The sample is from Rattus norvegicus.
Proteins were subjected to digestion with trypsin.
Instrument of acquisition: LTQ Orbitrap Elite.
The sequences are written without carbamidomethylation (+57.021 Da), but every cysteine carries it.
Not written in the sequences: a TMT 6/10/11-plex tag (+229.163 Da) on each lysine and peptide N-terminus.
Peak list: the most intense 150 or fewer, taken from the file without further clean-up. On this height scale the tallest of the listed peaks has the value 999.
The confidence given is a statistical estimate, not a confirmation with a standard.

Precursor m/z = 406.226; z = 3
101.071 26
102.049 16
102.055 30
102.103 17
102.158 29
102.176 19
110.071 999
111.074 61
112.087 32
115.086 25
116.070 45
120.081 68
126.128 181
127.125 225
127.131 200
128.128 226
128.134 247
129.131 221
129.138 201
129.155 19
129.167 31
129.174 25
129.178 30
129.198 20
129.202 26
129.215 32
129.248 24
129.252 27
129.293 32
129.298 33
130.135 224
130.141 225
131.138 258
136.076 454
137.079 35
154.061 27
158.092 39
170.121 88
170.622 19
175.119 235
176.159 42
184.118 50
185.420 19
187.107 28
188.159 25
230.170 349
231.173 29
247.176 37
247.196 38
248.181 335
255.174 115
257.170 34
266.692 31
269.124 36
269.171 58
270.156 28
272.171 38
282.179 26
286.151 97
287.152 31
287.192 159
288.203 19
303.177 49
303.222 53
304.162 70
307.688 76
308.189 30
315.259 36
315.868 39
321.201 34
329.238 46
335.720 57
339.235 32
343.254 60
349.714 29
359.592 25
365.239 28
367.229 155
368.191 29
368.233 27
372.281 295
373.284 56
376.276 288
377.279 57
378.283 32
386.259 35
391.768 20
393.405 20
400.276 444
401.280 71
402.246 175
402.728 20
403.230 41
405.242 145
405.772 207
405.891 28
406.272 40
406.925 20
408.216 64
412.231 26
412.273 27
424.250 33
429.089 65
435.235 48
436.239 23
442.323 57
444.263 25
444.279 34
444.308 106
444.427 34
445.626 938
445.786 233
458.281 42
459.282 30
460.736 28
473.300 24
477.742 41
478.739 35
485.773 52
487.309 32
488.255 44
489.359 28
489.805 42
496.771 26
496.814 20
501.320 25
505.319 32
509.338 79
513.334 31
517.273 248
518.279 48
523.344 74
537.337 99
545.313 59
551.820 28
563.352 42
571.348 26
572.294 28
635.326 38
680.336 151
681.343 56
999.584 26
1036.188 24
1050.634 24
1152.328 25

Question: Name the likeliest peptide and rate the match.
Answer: {"GLHYDVQR": "99%"}

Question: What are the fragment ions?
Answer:
- immonium Q, 101.071
- immonium H, 110.071
- immonium H iso1, 111.074
- immonium R-NH3, 112.087
- reporter ion, 126.128
- reporter ion, 127.125
- reporter ion, 127.131
- reporter ion, 128.128
- reporter ion, 128.134
- reporter ion, 129.131
- reporter ion, 129.138
- reporter ion, 130.135
- reporter ion, 130.141
- reporter ion, 131.138
- immonium Y, 136.076
- immonium Y iso1, 137.079
- y1-NH3+, 158.092
- y1+, 175.119
- tag ion, 230.170
- tag ion iso1, 231.173
- b3++, 269.171
- y2-NH3+, 286.151
- y2-NH3+ iso1, 287.152
- b1+, 287.192
- y2+, 303.177
- a2+, 372.281
- a2+ iso1, 373.284
- b2+, 400.276
- b2+ iso1, 401.280
- y3+, 402.246
- b5++, 408.216
- a3+, 509.338
- y4+, 517.273
- y4+ iso1, 518.279
- b3+, 537.337
- y5+, 680.336
- y5+ iso1, 681.343